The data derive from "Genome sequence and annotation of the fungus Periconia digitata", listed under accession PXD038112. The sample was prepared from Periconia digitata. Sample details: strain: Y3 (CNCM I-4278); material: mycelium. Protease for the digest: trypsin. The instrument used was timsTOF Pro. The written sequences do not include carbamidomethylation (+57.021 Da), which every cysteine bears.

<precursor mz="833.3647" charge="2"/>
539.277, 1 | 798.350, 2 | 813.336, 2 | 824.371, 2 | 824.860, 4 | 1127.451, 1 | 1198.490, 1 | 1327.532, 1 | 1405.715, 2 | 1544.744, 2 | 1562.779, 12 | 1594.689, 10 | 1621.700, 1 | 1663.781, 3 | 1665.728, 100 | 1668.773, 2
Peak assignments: {"y4": 539.277, "y9": 1198.490, "y10": 1327.532, "y13": 1594.689, "b10": 1127.451, "p-NH3²⁺": 824.860, "p": 1665.728}
Match: APGLEDNDWEQTYK (probable, 90%)
Formula: C73H104N18O27
Calculated monoisotopic mass: 1664.7318 Da
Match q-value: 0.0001
Protein: Fatty acid synthase subunit beta (PDIGIT_LOCUS13349, A0A9W4UNV6)
Measured neutral mass: 1664.715 Da
Stretches of unproven order: P2-L4, D6-E10, Q11-K14